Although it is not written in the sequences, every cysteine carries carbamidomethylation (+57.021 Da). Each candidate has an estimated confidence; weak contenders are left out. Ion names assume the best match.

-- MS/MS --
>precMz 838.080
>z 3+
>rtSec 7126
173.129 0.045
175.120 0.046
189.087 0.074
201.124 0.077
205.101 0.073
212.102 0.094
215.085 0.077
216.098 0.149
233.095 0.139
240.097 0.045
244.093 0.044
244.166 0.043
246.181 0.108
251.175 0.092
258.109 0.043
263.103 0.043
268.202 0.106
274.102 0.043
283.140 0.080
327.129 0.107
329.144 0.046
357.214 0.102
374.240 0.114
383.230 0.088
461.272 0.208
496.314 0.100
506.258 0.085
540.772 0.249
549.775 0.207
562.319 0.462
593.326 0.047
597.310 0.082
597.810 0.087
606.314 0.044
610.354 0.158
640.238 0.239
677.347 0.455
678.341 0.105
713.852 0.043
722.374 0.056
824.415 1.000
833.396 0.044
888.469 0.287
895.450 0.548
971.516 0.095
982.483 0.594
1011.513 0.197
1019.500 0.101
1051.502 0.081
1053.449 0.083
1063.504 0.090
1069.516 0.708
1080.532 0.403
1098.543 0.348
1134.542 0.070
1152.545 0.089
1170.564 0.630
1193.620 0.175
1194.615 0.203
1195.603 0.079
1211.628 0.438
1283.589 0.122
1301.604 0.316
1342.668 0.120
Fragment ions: y2 (246.181) | y3 (374.240) | y4 (461.272) | y5 (562.319) | y6 (677.347) | y7 (824.415) | y8 (895.450) | y9 (982.483) | y10 (1069.516) | y11 (1170.564) | y12 (1301.604) | b2 (268.202) | b3 (383.230) | b4 (496.314) | b5 (610.354) | b9 (1011.513) | b9^2 (506.258) | b10 (1098.543) | b10^2 (549.775) | b11 (1211.628) | b11^2 (606.314) | b12 (1342.668) | y3-NH3 (357.214) | y10-H2O (1051.502) | y11-H2O (1152.545) | y12-H2O (1283.589) | b2-NH3 (251.175) | b5-NH3 (593.326) | b10-H2O (1080.532) | b10-H2O^2 (540.772) | b11-H2O (1193.620) | b11-H2O^2 (597.310) | b11-NH3^2 (597.810) | b13-NH3^2 (713.852) | internal-SL-CO (173.129) | internal-TS (189.087) | internal-SL (201.124) | internal-MT-CO (205.101) | internal-MT-H2O (215.085) | internal-SQ (216.098) | internal-MT (233.095) | internal-FD (263.103) | internal-ADS (274.102) | b11-H2O+i (1194.615)
Peptide candidates:
1. [Delta:H(2)C(2)]-LKDLNSQADSLMTSSAFDTSQVK: favoured, 75%
Observed mass: 2511.218 Da

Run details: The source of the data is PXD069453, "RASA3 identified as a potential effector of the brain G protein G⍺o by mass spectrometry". Source organism: Mus musculus. Proteolysis was carried out with trypsin. Which instrument? Q Exactive Plus.